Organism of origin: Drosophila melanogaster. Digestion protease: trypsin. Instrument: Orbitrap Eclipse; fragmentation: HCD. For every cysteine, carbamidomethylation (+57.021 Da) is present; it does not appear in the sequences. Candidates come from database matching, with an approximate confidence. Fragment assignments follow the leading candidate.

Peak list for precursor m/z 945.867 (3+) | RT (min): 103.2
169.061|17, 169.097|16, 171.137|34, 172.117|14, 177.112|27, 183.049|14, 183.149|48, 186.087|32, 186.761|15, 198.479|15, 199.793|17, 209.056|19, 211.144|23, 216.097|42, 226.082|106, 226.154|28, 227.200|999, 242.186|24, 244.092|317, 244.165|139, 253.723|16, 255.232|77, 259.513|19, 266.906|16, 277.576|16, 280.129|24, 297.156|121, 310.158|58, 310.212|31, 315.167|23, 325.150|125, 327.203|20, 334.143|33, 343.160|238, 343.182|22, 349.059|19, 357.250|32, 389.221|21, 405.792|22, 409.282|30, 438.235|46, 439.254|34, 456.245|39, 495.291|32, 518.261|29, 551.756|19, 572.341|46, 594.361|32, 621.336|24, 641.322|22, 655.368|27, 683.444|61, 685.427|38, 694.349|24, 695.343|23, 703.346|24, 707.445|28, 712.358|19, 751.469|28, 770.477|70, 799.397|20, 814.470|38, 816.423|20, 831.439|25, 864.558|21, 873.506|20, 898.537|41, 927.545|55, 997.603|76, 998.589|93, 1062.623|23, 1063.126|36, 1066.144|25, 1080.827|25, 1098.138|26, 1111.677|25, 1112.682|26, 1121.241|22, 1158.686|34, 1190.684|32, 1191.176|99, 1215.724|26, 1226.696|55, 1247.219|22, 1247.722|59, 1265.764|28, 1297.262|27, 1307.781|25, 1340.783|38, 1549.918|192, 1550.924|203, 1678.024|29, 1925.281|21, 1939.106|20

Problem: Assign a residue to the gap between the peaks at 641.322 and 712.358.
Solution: The observed gap, 71.036, agrees with the residue mass of alanine (A), 71.037.

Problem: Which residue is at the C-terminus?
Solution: K = lysine.

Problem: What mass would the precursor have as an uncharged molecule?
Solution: 2834.579 Da; that is (m/z − 1.00728) times 3.

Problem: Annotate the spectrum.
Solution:
ion	m/z
y2	244.165
y3	357.250
y5	572.341
y6	685.427
y7	814.470
y8	927.545
y9	998.589
y10	1111.677
y11	1226.696
y14	1549.918
y15	1678.024
y19^2	1062.623
y20^2	1098.138
y22^2	1190.684
y23^2	1247.219
b2	244.092
b3	343.160
b4	456.245
b6	641.322
b7	712.358
b8	799.397
y2-18	226.154
y20-64^2	1066.144
y22-64^2	1158.686
b2-18	226.082
b3-18	325.150
b4-18	438.235
b7-18	694.349
b7-17	695.343
a2	216.097
a3	315.167
internal-NVL	327.203
internal-SVM(+15.99)	334.143
internal-M(+15.99)LK	389.221
internal-PLID	439.254
y19^2 isotope	1063.126
y10 isotope	1112.682
y23^2 isotope	1247.722
y14 isotope	1550.924

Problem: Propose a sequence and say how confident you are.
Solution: ENVLGQASVM(+15.99)LKPLIDIALEISQLPK - firm

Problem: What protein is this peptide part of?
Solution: Phosphoglucomutase 1 (Pgm1, Q9VUY9), residues 524 to 549.

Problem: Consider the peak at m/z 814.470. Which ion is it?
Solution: mz=814.470; ion=y7; description=the last 7 residues (EISQLPK), charge 1+

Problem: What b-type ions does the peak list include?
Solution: b2, b3, b4, b6, b7 and b8.

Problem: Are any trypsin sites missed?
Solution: No missed sites.